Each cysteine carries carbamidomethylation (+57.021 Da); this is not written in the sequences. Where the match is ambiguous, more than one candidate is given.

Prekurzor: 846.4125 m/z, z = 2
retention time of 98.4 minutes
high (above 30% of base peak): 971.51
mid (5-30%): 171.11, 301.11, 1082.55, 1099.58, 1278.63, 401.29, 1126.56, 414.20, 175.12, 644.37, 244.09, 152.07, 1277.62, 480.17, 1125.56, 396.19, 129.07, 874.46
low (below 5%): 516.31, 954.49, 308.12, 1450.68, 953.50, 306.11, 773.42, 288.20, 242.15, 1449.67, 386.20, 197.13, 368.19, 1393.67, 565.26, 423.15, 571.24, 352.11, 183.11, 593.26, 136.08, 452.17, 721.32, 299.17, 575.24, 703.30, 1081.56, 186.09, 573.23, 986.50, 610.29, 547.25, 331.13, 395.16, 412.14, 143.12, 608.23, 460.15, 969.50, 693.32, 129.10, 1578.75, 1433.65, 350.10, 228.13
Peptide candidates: unassigned
Observed mass: 1690.810 Da

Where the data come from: This one is from Mus musculus. Experimental condition: material: whole brain lysate immunoprecipitate; treatment: anti-Gαo IP, GTPγS; dose: 100 µM nucleotide; extract: gel plug in-gel tryptic digest. Digestion enzyme: trypsin. Mass spectrometer Q Exactive Plus, fragmentation HCD.